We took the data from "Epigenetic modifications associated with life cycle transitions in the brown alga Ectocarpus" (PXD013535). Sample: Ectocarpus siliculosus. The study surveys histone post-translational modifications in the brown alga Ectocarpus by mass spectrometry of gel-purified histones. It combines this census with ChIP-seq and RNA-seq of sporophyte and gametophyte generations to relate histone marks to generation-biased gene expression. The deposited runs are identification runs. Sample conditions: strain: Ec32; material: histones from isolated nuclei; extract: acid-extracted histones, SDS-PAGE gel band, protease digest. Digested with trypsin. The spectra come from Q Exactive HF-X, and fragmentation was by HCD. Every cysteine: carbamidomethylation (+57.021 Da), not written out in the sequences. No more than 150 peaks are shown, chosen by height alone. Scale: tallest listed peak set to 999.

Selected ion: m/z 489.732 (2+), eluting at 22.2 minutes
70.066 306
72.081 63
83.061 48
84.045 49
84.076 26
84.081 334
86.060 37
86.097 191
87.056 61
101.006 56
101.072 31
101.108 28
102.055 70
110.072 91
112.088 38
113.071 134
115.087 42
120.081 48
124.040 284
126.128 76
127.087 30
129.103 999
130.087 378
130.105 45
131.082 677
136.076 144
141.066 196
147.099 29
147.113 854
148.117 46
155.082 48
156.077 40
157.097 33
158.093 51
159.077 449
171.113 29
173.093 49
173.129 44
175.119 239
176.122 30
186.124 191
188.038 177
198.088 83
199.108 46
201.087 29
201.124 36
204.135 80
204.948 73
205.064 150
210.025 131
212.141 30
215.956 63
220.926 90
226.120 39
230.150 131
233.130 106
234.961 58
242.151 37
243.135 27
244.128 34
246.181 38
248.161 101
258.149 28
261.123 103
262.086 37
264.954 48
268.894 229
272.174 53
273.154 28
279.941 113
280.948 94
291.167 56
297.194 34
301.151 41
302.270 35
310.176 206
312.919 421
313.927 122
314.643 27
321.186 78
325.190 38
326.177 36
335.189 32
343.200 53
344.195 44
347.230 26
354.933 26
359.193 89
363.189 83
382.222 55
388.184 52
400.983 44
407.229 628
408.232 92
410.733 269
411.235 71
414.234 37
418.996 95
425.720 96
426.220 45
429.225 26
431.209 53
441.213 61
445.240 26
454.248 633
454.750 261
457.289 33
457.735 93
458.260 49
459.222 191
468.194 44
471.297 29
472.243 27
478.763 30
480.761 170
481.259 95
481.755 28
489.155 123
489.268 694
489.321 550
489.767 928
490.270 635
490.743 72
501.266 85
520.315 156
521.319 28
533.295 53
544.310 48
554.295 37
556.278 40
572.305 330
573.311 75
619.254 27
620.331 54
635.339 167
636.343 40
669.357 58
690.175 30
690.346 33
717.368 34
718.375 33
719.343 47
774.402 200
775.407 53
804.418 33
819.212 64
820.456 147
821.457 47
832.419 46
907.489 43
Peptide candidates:
1. GM(ox)GPSGISEK | very strong, 99%
Mods: oxidation on M2
Calculated mass: 977.4488 Da
Bonds covered: 6 of 9
Species: Ectocarpus siliculosus
Neutral mass: 977.449 Da
Order not fixed by the main ion series: G1-M2, G6-I7, S8-E9
Interpreted peaks:
m/z 147.113: y1
m/z 363.189: y3
m/z 533.295: y5
m/z 620.331: y6
m/z 359.193: y7(2+)
m/z 774.402: y8
m/z 205.064: b2
m/z 262.086: b3
m/z 129.103: y1-H2O
m/z 130.087: y1-NH3
m/z 458.260: y4-H2O
m/z 141.066: b2-CH4SO
m/z 198.088: b3-CH4SO
m/z 457.735: precursor-CH4SO(2+)
m/z 70.066: imm. P
m/z 84.045: imm. E-H2O
m/z 84.081: imm. K-NH3
m/z 86.097: imm. L/I
m/z 101.108: imm. K
m/z 102.055: imm. E
m/z 130.105: y1-H2O 13C
m/z 148.117: y1 13C
m/z 775.407: y8 13C